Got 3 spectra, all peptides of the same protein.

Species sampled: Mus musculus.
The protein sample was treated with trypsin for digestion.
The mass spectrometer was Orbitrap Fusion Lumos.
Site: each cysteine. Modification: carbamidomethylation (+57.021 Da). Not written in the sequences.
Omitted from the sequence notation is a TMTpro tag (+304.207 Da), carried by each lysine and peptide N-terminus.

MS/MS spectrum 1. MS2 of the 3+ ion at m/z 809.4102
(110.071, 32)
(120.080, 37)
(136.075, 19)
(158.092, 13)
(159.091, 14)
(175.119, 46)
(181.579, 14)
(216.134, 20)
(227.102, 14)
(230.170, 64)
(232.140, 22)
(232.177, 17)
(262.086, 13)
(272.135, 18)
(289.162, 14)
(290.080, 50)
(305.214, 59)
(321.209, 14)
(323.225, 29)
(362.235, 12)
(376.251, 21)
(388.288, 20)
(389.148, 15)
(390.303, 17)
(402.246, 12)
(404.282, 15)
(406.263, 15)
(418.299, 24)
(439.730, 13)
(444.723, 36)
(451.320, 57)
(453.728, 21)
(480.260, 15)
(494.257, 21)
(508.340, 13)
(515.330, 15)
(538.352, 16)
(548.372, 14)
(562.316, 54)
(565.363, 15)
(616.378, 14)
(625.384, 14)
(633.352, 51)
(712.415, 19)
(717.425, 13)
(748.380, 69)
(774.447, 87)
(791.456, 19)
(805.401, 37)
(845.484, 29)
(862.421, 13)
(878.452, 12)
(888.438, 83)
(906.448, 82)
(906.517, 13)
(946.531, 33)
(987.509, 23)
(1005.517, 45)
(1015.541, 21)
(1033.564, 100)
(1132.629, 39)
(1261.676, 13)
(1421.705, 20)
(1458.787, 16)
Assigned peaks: [(175.119, "y1 +R"), (289.162, "y2 +N"), (402.246, "y3 +L"), (515.330, "y4 +L"), (616.378, "y5 +T"), (717.425, "y6 +T"), (774.447, "y7 +G"), (845.484, "y8 +A"), (946.531, "y9 +T"), (1033.564, "y10 +S"), (1132.629, "y11 +V"), (1261.676, "y12 +E"), (1421.705, "y13 +C"), (376.251, "b1 +A"), (562.316, "b3 +GE"), (633.352, "b4 +A"), (748.380, "b5 +D"), (805.401, "b6 +G"), (906.448, "b7 +T"), (1005.517, "b8 +V"), (158.092, "y1-17"), (272.135, "y2-17"), (888.438, "b7-18"), (987.509, "b8-18"), (878.452, "a7"), (262.086, "internal CE-28"), (290.080, "internal CE"), (389.148, "internal VCE"), (305.214, "tag ion")]
Best hit: AGEADGTVCEVSTAGTTLLNR, high

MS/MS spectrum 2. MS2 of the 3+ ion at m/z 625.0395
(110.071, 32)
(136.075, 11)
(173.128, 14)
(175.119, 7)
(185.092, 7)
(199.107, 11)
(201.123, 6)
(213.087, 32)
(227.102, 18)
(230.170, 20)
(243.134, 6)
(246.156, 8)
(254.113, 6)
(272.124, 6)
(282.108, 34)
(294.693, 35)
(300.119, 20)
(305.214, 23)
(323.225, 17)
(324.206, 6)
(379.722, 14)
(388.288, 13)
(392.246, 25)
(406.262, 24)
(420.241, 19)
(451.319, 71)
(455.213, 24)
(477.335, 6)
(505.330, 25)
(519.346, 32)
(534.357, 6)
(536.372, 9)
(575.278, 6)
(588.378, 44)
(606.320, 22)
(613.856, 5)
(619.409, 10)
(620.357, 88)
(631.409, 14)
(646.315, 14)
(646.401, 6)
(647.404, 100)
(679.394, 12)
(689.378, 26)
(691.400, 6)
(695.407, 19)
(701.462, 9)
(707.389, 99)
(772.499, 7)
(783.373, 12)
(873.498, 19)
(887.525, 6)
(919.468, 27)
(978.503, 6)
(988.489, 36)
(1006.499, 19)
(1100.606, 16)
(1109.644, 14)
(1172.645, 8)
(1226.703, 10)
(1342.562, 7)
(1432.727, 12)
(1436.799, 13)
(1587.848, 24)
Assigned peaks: [(451.319, "y1 +K"), (588.378, "y2 +H"), (294.693, "y2^2"), (701.462, "y3 +L"), (772.499, "y4 +A"), (887.525, "y5 +D"), (1226.703, "y8 +PEL"), (613.856, "y8^2"), (406.262, "b1 +T"), (519.346, "b2 +L"), (647.404, "b3 +Q"), (873.498, "b5 +PE"), (1172.645, "b8 +LDA"), (619.409, "a3"), (455.213, "internal PELD"), (110.071, "immonium H"), (305.214, "tag ion")]
Best hit: TLQPELDALHK, high

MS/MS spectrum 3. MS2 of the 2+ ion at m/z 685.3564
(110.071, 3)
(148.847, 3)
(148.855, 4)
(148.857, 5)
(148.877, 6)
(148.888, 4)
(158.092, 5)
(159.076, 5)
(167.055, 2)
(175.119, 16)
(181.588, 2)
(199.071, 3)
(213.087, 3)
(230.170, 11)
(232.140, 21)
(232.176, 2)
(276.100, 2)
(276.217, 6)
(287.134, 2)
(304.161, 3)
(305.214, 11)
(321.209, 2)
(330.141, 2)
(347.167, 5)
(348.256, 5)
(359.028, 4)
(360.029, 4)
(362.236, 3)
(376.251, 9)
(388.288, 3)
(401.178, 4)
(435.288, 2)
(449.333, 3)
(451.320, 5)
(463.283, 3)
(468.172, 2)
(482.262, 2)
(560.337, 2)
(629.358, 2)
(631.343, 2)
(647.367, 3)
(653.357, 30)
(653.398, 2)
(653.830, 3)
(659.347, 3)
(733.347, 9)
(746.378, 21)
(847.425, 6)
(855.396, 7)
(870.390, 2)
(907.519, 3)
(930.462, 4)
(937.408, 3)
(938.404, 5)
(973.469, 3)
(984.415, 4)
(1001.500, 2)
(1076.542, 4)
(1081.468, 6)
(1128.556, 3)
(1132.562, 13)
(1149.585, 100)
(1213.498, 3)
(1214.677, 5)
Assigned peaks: [(175.119, "y1 +R"), (304.161, "y2 +E"), (659.347, "y5 +LQN"), (746.378, "y6 +S"), (847.425, "y7 +T"), (376.251, "b1 +A"), (158.092, "y1-17"), (287.134, "y2-17"), (401.178, "y3-17"), (930.462, "y8-64"), (560.337, "b3-64"), (647.367, "b4-64"), (348.256, "a1"), (653.357, "p-64^2"), (305.214, "tag ion")]
Best hit: AM[+15.9949]TSLQNER, high

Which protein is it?
Golgb1 protein (Golgb1, B2RWW2).